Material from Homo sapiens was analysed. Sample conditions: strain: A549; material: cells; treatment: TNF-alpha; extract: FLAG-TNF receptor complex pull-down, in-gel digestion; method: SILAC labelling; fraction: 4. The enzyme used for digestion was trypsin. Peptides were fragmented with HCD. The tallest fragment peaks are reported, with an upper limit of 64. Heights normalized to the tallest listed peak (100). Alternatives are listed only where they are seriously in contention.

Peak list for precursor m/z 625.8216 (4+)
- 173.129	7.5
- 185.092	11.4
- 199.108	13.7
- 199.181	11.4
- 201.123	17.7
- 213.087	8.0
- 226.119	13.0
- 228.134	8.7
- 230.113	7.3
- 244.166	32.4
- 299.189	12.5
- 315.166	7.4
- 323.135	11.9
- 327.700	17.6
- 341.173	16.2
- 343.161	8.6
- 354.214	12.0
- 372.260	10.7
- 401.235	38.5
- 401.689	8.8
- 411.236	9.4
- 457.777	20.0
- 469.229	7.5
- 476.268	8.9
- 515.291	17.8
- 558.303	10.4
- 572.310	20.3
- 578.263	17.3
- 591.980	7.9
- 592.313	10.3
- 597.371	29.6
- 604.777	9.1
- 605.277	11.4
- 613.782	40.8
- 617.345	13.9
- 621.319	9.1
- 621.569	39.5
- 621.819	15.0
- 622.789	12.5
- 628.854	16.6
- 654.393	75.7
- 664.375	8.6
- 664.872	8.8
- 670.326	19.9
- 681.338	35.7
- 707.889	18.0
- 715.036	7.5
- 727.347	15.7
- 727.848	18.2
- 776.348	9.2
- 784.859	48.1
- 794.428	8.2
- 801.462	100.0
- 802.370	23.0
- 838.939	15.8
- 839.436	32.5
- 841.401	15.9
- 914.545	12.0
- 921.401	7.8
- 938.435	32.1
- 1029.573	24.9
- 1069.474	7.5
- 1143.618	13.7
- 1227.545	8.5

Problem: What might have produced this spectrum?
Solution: QTQQRPTDMSALNN(deam)LFGPQKPK
Reliability: 99%
Competing matches: none

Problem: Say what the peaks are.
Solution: 801.46 y7; 654.39 y6; 784.86 b14-H2O++; 613.78 b11-H2O++; 621.57 parent-NH3++++; 401.24 y7++; 244.17 y2; 938.44 b8-NH3; 597.37 y5; 1029.57 y9; 572.31 y10++; 457.78 y8++; 670.33 b12-H2O++; 727.85 b13-H2O++ 13C; 707.89 y13++; 515.29 y9++; 327.70 y6++; 578.26 b10-H2O++; 628.85 y11++; 841.40 b15-H2O++; 727.35 b13-H2O++; 621.82 parent-NH3++++ 13C; 199.11 internal-PT; 1143.62 y10; 226.12 internal-PQ; 299.19 y5++; 622.79 b11++; 354.21 internal-PQK; 914.55 y8; 372.26 y3; 411.24 internal-GPQK; 621.32 parent-H2O++++; 664.87 y12++ 13C; 228.13 internal-LN; 343.16 internal-LNN(deam); 664.38 y12++; 1227.55 b11-NH3; 213.09 b2-NH3; 469.23 b8-H2O++; 715.04 y19+++; 1069.47 b9-NH3; 230.11 b2